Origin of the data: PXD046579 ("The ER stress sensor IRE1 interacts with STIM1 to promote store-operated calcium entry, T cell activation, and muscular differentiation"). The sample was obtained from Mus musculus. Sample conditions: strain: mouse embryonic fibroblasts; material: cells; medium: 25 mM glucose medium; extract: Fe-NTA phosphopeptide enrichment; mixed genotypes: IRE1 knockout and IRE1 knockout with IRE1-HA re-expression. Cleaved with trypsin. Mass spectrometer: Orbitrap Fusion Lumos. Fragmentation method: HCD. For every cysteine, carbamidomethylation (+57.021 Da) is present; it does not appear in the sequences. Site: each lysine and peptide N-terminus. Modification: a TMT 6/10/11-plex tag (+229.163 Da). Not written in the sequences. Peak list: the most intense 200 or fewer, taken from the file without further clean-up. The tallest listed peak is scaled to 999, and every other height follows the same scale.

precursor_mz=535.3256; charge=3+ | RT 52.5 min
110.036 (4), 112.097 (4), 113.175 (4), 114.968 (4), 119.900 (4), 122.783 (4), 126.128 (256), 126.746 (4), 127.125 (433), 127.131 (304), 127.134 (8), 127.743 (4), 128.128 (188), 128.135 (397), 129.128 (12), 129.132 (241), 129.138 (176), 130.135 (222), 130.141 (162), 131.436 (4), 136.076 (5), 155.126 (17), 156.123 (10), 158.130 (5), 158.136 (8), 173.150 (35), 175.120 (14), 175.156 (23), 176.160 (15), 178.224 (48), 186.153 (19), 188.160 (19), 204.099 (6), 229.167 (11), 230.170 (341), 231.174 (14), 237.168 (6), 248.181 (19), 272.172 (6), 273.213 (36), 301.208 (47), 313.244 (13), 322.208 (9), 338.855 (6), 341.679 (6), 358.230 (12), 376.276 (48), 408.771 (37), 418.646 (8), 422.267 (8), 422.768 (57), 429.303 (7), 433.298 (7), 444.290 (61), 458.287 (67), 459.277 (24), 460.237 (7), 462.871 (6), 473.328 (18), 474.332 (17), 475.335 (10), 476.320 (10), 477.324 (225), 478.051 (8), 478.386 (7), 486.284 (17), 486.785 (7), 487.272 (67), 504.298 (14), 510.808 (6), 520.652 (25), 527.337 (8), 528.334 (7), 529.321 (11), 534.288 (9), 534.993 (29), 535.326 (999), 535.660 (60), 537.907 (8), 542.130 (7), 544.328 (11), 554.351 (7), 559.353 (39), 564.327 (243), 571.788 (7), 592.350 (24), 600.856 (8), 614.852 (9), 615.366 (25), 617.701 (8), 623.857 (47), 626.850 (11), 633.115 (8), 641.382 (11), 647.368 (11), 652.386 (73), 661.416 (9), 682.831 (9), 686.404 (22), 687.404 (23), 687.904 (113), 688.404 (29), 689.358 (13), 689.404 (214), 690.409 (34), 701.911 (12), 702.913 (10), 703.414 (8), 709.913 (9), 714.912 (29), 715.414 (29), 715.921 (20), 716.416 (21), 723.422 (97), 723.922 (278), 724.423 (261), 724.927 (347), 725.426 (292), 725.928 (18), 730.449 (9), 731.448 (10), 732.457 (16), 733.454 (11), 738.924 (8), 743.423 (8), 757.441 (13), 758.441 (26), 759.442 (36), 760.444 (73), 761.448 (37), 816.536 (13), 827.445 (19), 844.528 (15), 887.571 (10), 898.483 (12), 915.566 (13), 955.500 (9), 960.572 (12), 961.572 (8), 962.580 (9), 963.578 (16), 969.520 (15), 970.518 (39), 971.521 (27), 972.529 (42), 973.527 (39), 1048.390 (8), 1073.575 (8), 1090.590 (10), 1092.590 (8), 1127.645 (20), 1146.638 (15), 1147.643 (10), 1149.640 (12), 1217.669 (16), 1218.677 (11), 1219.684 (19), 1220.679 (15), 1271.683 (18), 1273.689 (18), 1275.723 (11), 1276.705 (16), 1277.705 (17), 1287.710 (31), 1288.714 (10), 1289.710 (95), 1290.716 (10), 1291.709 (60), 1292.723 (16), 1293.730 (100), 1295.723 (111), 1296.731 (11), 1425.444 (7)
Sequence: AGEKAPDTK, probability 0.99
Modifications: only the fixed ones
Formula: C62[13C]12H125N14[15N]3O21
Error: +0.0 ppm
Protein's organism: Mus musculus
Annotation:
376.276	y1
477.324	y2
592.350	y3
689.404	y4
760.444	y5
559.353	y6++
652.386	y8++
301.208	b1
358.230	b2
487.272	b3
844.528	b4
422.768	b4++
915.566	b5
458.287	b5++
1127.645	b7
564.327	b7++
614.852	b8++
615.366	y7-NH3++
273.213	a1
459.277	a3
816.536	a4
887.571	a5
529.321	precursor-H2O+++
535.326	precursor+++
544.328	int. GEK
641.382	int. KAPD
230.170	intact tag
126.128	tag reporter
127.125	tag reporter
127.131	tag reporter
127.134	tag reporter
128.128	tag reporter
128.135	tag reporter
129.128	tag reporter
129.132	tag reporter
129.138	tag reporter
130.135	tag reporter
130.141	tag reporter
231.174	intact tag isotope
535.660	precursor+++ isotope
690.409	y4 isotope
761.448	y5 isotope